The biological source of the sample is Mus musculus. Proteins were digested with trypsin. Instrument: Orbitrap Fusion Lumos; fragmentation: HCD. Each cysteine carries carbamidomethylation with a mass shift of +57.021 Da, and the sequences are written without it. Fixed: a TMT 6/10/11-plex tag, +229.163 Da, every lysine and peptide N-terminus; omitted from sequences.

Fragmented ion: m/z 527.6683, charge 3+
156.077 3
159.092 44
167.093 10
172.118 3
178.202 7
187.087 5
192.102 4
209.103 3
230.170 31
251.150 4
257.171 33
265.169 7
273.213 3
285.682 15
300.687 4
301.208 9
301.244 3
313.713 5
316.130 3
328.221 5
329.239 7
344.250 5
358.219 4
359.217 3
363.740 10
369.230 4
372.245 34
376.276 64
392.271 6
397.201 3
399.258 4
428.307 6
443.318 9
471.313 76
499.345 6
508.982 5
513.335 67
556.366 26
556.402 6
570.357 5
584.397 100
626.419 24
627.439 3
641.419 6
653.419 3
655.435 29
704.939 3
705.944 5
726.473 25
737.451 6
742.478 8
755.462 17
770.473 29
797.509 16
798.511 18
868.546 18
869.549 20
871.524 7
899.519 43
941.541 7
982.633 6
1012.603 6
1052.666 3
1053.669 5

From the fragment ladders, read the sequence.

The 3+ precursor ion, m/z 527.6683, has neutral mass 1579.983 Da.

y ions in order from the C-terminus, measured from water plus a proton (19.018):
y1 376.276: +357.258 = K(+229.16)
y2 513.335: +137.059 = H
y3 570.357: +57.022 = G
Whole peptide (MH+) minus the last y ion: 1010.63 = an unread stretch

Beginning at a proton (1.007), read the b ions from the N-terminus:
b1 329.239: +328.232 = V with the terminal +229.16
b2 428.307: +99.068 = V
b3 499.345: +71.038 = A
b4 556.366: +57.021 = G
b5 655.435: +99.069 = V
b6 726.473: +71.038 = A

Across the two ladders, b 726.473 to the complement of y 570.357: 285.17 = a gap (could be V + W, in either order)

That gives VVAGVA[gap 285.17]GHK; these steps do not settle the rest.

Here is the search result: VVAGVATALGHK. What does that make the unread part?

The gap of 285.17 is TAL, calculated 285.169.
Peptide mass: 1579.982 Da (calculated).

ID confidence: fairly high, 95%
Interpreted peaks: 513.335 = y2 | 376.276 = y1 | 257.171 = y2^2 | 230.170 = cleaved tag | 655.435 = b5 | 556.366 = b4 | 726.473 = b6 | 285.682 = y3^2 | 329.239 = b1 | 428.307 = b2 | 499.345 = b3 | 737.451 = y5-17 | 570.357 = y3 | 369.230 = y5-17^2 | 627.439 = a5 | 301.244 = a1